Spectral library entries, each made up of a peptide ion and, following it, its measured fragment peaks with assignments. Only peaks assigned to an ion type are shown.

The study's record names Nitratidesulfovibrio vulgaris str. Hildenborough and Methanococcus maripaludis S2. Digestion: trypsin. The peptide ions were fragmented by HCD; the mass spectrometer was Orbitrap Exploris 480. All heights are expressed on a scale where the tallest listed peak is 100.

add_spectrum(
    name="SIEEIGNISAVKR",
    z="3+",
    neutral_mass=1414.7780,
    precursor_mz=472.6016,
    ions={
    102.06: (4, "imm. E"),
    143.12: (1, "int. IG-CO"),
    171.11: (2, "int. IG"),
    172.07: (3, "int. GN"),
    173.13: (100, "a2"),
    175.12: (10, "y1"),
    201.12: (19, "b2"),
    215.14: (6, "int. IE-CO"),
    231.10: (8, "int. EE-CO"),
    241.08: (6, "int. EE-H2O"),
    243.13: (3, "int. IE"),
    259.09: (18, "int. EE"),
    280.68: (2, "y5++"),
    285.16: (6, "int. IGN"),
    303.21: (4, "y2"),
    330.17: (3, "b3"),
    337.22: (2, "y6++"),
    354.17: (4, "int. IEE-H2O"),
    372.18: (3, "int. IEE"),
    394.24: (4, "y7++"),
    402.28: (4, "y3"),
    414.25: (3, "y8-NH3++"),
    422.75: (21, "y8++"),
    459.21: (2, "b4"),
    470.79: (2, "y9-NH3++"),
    479.30: (18, "y9++"),
    534.81: (6, "y10-H2O++"),
    543.82: (6, "y10++"),
    560.35: (42, "y5"),
    599.33: (16, "y11-H2O++"),
    608.34: (18, "y11++"),
    673.44: (14, "y6"),
    770.46: (2, "y7-NH3"),
    787.48: (8, "y7"),
    827.48: (7, "y8-NH3"),
    844.50: (39, "y8"),
    940.56: (2, "y9-NH3"),
    957.59: (11, "y9")
}
)
Est. probability: 0.99

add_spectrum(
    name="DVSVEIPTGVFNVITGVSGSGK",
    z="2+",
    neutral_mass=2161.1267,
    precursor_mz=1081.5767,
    ions={
    120.08: (9, "imm. F"),
    129.10: (29, "y1-H2O"),
    147.11: (4, "y1"),
    187.11: (11, "a2"),
    187.14: (3, "int. IT-CO"),
    197.13: (3, "int. IT-H2O"),
    201.12: (4, "int. VE-CO"),
    213.16: (3, "int. VI"),
    215.10: (8, "b2"),
    215.14: (5, "int. IT"),
    229.12: (6, "int. VE"),
    243.13: (3, "int. EI"),
    272.16: (3, "int. ITG"),
    284.13: (14, "b3-H2O"),
    298.14: (3, "int. SVE-H2O"),
    302.13: (9, "b3"),
    316.15: (17, "int. SVE"),
    327.21: (6, "int. NVI"),
    348.19: (4, "y4"),
    355.20: (6, "int. PTGV"),
    383.19: (23, "b4-H2O"),
    401.20: (10, "b4"),
    415.22: (4, "int. VSVE"),
    435.22: (12, "y5"),
    502.25: (9, "a5"),
    512.23: (11, "b5-H2O"),
    530.25: (39, "b5"),
    591.31: (8, "y7"),
    615.34: (5, "a6"),
    625.32: (8, "b6-H2O"),
    643.34: (9, "b6"),
    692.36: (16, "y8"),
    760.41: (20, "y16++"),
    805.45: (13, "y9"),
    816.96: (8, "y17++"),
    904.51: (3, "y10"),
    1018.55: (7, "y11"),
    1073.05: (4, "precursor-NH3++"),
    1165.62: (16, "y12"),
    1321.70: (6, "y14"),
    1422.74: (6, "y15"),
    1502.80: (6, "y16-NH3"),
    1519.82: (100, "y16"),
    1632.90: (5, "y17")
}
)
Est. probability: 0.99

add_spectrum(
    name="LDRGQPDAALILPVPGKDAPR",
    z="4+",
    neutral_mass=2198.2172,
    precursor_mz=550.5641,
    ions={
    101.11: (5, "imm. K"),
    157.13: (8, "int. AL-CO"),
    169.13: (23, "int. PV-CO"),
    175.12: (10, "y1"),
    183.15: (3, "int. LP-CO"),
    185.13: (7, "int. AL"),
    197.13: (15, "int. PV"),
    199.18: (27, "int. LI-CO"),
    211.14: (10, "int. LP"),
    213.09: (18, "int. PD"),
    227.18: (21, "int. LI"),
    256.17: (6, "int. AAL"),
    283.18: (3, "int. PGK"),
    284.13: (6, "int. PDA"),
    298.21: (8, "int. ALI"),
    310.21: (6, "int. LPV"),
    324.23: (3, "int. ILP"),
    340.26: (3, "int. LIL"),
    343.21: (11, "y3"),
    369.25: (4, "int. AALI"),
    370.71: (74, "y7++"),
    391.69: (14, "b7++"),
    398.21: (3, "int. PGKD"),
    420.24: (4, "y8++"),
    427.21: (21, "b8++"),
    442.24: (3, "b4"),
    458.24: (5, "y4"),
    462.73: (14, "b9++"),
    468.25: (3, "int. PDAAL"),
    468.77: (51, "y9++"),
    519.28: (7, "b10++"),
    525.31: (45, "y10++"),
    542.31: (14, "a5"),
    570.30: (43, "b5"),
    581.34: (3, "b17+++"),
    581.85: (15, "y11++"),
    638.40: (11, "y12++"),
    643.36: (8, "y6"),
    673.91: (5, "y13++"),
    709.44: (3, "y14++"),
    740.41: (100, "y7"),
    782.38: (25, "b7"),
    839.48: (8, "y8"),
    853.42: (19, "b8"),
    896.46: (8, "a9"),
    906.45: (6, "b9-H2O"),
    907.44: (3, "b9-NH3"),
    924.46: (37, "b9"),
    936.53: (71, "y9"),
    1019.53: (3, "b10-H2O"),
    1037.54: (16, "b10"),
    1049.62: (10, "y10"),
    1150.63: (4, "b11")
}
)
Est. probability: 0.99